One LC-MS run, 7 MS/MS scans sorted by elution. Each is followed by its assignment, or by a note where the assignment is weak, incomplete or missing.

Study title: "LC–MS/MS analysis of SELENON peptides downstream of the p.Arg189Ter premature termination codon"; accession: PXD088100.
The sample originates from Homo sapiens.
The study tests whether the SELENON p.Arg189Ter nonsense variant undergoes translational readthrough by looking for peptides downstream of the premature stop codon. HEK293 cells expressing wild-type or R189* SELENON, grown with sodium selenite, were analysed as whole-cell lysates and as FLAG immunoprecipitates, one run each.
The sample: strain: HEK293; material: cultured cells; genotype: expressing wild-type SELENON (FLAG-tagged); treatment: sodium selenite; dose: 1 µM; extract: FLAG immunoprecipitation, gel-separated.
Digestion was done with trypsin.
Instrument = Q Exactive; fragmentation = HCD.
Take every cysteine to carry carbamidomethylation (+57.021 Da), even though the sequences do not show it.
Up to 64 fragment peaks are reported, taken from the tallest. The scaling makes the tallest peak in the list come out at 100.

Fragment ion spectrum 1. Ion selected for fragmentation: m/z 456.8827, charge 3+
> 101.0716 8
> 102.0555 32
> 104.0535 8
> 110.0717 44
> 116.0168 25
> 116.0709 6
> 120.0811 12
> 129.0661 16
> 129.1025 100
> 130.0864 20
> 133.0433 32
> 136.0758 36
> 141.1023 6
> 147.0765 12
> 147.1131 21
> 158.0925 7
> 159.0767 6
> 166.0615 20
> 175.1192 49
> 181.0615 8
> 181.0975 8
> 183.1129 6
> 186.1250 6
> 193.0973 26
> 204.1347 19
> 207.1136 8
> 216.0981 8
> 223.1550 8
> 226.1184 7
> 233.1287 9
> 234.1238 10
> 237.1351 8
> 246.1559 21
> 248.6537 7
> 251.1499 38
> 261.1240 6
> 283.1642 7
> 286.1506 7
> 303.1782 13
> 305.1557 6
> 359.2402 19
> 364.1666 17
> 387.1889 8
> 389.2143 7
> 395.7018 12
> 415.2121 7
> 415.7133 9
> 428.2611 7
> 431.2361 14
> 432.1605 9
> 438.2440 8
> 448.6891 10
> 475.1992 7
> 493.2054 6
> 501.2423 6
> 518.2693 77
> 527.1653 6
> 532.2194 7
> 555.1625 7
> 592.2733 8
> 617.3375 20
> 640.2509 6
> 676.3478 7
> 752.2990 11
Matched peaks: 101.0716 (Q immonium), 133.0433 (C(cam) immonium), 136.0758 (Y immonium), 158.0925 (y1-NH3), 175.1192 (y1), 193.0973 (a2), 286.1506 (y2-NH3), 303.1782 (y2), 431.2361 (y3), 475.1992 (int. CVSQ), 501.2423 (y4-NH3), 518.2693 (y4), 592.2733 (b6), 617.3375 (y5), 752.2990 (b7)
Rank 1: GYKDAGCVSQQR (prob. 0.99)
PTMs: only the fixed ones
Source protein: 5-taurinomethyluridine-[tRNA] synthase subunit MTO1, mitochondrial (MTO1, Q9Y2Z2)
Taxon: Homo sapiens

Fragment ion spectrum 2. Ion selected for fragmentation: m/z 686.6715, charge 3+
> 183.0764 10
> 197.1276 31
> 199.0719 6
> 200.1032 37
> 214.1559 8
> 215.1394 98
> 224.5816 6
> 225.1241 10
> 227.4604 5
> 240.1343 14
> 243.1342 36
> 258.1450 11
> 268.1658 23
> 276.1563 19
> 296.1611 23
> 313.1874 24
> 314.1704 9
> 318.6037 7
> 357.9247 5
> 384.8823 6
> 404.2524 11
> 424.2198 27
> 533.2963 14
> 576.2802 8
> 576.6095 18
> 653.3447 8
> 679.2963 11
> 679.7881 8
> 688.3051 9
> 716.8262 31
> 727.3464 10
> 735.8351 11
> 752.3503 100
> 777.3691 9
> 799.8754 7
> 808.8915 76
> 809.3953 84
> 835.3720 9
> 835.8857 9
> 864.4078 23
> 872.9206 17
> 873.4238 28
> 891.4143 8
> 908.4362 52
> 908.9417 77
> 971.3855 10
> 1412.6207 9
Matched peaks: 200.1032 (int. AQ), 215.1394 (a2), 225.1241 (b2-H2O), 243.1342 (b2), 258.1450 (y2-H2O), 276.1563 (y2), 296.1611 (b3-H2O), 313.1874 (int. LAQ), 314.1704 (b3), 404.2524 (y3), 424.2198 (b4-H2O), 533.2963 (y4), 716.8262 (y12++), 752.3503 (y13++), 777.3691 (y6), 799.8754 (y14-H2O++), 808.8915 (y14++), 809.3953 (y14++ isotope), 864.4078 (y15-NH3++), 872.9206 (y15++), 873.4238 (y15++ isotope), 908.4362 (y16++), 908.9417 (y16++ isotope)
Rank 1: ELAQIAGRPTEDEDEKEK (prob. 0.99)
PTMs: none
Source protein: Protein phosphatase 1G (PPM1G, O15355)
Taxon: Homo sapiens

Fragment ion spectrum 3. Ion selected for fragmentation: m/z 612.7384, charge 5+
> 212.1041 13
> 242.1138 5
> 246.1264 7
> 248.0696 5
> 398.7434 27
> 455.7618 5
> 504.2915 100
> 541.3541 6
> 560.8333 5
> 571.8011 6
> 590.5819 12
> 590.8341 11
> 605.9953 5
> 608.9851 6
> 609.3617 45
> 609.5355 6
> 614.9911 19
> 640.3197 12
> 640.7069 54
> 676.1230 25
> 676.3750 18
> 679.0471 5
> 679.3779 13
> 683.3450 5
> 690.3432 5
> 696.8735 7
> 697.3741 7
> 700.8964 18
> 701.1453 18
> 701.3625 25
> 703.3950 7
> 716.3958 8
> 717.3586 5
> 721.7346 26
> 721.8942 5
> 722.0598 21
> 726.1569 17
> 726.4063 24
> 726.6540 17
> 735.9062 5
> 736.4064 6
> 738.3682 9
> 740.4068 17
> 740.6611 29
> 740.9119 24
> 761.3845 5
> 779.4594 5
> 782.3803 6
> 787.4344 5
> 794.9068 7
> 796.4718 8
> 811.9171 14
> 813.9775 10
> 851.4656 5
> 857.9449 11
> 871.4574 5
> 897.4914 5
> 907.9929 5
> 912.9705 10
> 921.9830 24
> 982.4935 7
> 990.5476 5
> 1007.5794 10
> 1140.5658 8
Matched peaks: 212.1041 (int. PN), 242.1138 (b3-H2O), 398.7434 (y7++), 455.7618 (y8++), 504.2915 (y9++), 541.3541 (y4), 560.8333 (y10++), 609.3617 (y11++), 614.9911 (b17+++), 640.7069 (y17+++), 679.0471 (y18+++), 683.3450 (b7-H2O), 701.3625 (b7), 717.3586 (b13++), 721.7346 (y19+++), 779.4594 (y7-NH3), 796.4718 (y7), 813.9775 (y15++), 857.9449 (b16++), 897.4914 (b9), 912.9705 (b17-H2O++), 921.9830 (b17++), 990.5476 (y9-NH3), 1007.5794 (y9), 1140.5658 (b11)
Rank 1: TGTVARDPVQDHRPLAQPLPNPSAPLRR (prob. 0.90)
PTMs: none
Source protein: Katanin p80 WD40 repeat-containing subunit B1 (KATNB1, Q9BVA0)
Taxon: Homo sapiens

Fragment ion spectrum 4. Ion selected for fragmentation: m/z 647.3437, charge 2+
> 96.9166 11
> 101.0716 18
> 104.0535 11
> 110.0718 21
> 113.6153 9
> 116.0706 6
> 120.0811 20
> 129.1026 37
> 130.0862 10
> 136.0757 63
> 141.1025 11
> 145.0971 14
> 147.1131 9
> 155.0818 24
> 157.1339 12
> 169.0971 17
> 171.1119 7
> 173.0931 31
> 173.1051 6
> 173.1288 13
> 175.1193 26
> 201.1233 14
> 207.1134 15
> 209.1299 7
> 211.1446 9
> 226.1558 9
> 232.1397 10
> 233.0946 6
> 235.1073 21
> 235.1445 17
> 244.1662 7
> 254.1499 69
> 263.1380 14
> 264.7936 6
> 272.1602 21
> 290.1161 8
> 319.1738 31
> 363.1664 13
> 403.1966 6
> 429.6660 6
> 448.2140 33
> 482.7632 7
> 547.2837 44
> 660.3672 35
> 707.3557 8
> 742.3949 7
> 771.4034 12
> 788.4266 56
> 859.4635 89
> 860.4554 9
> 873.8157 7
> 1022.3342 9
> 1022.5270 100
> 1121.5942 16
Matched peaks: 101.0716 (Q immonium), 136.0757 (Y immonium), 145.0971 (a2), 155.0818 (b2-H2O), 173.0931 (b2), 173.1288 (int. TV-CO), 175.1193 (y1), 201.1233 (int. TV), 207.1134 (int. YA-CO), 232.1397 (y2), 235.1073 (int. YA), 235.1445 (int. VY-CO), 244.1662 (a3), 254.1499 (b3-H2O), 263.1380 (int. VY), 272.1602 (b3), 319.1738 (y3), 363.1664 (int. YAQ), 448.2140 (y4), 547.2837 (y5), 660.3672 (y6), 771.4034 (y7-NH3), 788.4266 (y7), 859.4635 (y8), 1022.5270 (y9), 1121.5942 (y10)
Rank 1: ATVYAQLVESGR (prob. 0.99)
PTMs: none
Source protein: Protein arginine N-methyltransferase 7 (PRMT7, Q9NVM4)
Taxon: Homo sapiens

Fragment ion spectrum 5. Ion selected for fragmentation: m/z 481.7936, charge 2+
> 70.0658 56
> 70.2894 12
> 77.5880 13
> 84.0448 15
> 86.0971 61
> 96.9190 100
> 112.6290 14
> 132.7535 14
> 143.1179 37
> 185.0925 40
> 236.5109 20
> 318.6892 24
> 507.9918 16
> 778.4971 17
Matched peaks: 70.0658 (P immonium), 86.0971 (L/I immonium), 185.0925 (b2), 778.4971 (y7)
Rank 1: (+42.01)-AAPPKAPIR (prob. 0.60); alternatively anything else (prob. 0.40)

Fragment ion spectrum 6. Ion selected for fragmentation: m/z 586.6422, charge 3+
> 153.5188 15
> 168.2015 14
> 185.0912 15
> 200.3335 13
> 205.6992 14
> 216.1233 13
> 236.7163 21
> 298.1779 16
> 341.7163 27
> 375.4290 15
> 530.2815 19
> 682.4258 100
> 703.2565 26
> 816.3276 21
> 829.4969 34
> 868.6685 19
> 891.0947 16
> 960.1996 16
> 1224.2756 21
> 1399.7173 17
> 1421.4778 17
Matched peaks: 185.0912 (int. PS), 298.1779 (int. PSL), 341.7163 (y6++), 682.4258 (y6), 703.2565 (b6), 816.3276 (b7), 829.4969 (y7)
Rank 1: LCDCPGLIFPSLLPR (prob. 0.90)
PTMs: only the fixed ones
Source protein: Guanine nucleotide-binding protein-like 1 (GNL1, P36915)
Taxon: Homo sapiens

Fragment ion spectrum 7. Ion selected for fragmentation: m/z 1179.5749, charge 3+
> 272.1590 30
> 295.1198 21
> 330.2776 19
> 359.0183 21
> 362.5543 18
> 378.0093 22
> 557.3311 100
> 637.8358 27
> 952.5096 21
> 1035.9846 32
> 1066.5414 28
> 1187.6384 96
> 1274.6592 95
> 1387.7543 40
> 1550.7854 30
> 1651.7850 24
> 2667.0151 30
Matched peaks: 272.1590 (b3), 557.3311 (y5), 637.8358 (y11++), 1187.6384 (y10), 1274.6592 (y11), 1387.7543 (y12), 1550.7854 (y13)
Rank 1: TLGTDGLFLFSSLDTDGDMYISPEEFKPIAEK (prob. 0.60); alternatively anything else (prob. 0.40)